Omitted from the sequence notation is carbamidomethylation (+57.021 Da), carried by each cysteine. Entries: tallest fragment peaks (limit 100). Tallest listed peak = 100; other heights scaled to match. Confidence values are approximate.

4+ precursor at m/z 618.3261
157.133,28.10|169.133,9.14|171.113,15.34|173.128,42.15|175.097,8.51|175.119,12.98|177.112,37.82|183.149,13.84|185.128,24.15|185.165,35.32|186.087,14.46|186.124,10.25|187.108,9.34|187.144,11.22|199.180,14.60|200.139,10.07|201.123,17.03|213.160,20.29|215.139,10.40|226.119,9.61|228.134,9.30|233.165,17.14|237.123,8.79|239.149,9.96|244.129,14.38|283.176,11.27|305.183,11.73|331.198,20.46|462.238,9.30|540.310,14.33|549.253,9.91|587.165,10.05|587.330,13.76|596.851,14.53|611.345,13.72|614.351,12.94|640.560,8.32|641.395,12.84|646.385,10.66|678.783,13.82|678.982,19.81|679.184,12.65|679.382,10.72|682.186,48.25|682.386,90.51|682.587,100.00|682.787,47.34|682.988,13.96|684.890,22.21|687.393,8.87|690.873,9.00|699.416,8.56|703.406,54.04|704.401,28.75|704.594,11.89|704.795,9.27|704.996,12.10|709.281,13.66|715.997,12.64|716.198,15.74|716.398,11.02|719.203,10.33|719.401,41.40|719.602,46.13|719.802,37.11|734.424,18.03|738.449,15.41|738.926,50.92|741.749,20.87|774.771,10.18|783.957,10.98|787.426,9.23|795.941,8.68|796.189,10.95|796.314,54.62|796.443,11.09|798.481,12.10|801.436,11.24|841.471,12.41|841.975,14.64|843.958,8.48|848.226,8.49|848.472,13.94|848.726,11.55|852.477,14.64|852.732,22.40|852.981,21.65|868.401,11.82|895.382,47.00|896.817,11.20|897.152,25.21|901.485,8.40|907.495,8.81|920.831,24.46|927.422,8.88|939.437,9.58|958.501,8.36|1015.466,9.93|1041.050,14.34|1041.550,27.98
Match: AIVANFHRLGIVNAVVSCEDGTK (99%)
PTMs: only the fixed ones | Elemental formula: C107H176N32O33S | Monoisotopic mass: 2469.2798 Da | Intensity explained: 18% | Backbone bonds with an ion: 11 of 22 | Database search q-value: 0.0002 | Measured neutral mass: 2469.275 Da
Annotated peaks:
a2: 157.133
b2: 185.128
y3: 305.183
b10 2+: 540.310
y5: 549.253
b11 2+: 596.851
b12 2+: 646.385
b13 2+: 703.406
y6: 709.281
b14 2+: 738.926
y7: 796.314
y8: 895.382

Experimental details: This sample is of Drosophila melanogaster origin. Experimental condition: material: ovary; genotype: transgenic Zucchini-TurboID; treatment: bait: Zucchini-TurboID; extract: streptavidin-enriched biotinylated peptides. Peptides were generated by digestion with trypsin. Which instrument and fragmentation? Orbitrap Eclipse and HCD.